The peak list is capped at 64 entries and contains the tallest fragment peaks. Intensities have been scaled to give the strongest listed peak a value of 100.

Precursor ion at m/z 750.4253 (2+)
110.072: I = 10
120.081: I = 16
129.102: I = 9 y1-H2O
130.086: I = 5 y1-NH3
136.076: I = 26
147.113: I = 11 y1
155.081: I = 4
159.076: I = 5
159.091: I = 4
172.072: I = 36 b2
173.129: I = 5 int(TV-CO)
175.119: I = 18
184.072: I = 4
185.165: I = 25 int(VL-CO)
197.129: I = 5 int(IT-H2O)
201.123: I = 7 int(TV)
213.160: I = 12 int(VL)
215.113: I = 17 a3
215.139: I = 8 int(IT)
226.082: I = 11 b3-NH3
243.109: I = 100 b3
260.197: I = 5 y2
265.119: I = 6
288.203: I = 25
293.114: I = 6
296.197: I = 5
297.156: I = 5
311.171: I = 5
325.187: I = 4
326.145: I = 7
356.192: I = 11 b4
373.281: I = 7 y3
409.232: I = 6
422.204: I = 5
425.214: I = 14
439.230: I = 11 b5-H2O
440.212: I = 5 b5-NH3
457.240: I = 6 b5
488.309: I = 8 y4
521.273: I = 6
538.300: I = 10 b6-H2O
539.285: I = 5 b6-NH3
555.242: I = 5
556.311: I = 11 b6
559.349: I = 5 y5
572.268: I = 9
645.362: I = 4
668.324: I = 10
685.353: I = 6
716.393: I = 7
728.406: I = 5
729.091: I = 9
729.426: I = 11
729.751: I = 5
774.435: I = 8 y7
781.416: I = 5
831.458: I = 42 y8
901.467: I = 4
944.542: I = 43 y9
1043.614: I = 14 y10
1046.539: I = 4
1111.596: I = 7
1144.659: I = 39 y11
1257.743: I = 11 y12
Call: NGAITVLGNTADLIK
Chance of being right: 0.99
Formula: C65H114N18O22; Calculated mass: 1498.8355 Da; Matched intensity: 64%; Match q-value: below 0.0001; Taxon: Frankia alni; Observed mass: 1498.836 Da; Stretches of unproven order: N1-G2, N9-T10

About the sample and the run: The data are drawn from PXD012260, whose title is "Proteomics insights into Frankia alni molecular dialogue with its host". The biological material was derived from Frankia alni ACN14a. The sample: strain: ACN14a. The protein sample was treated with trypsin for digestion. The spectra were recorded on Q Exactive.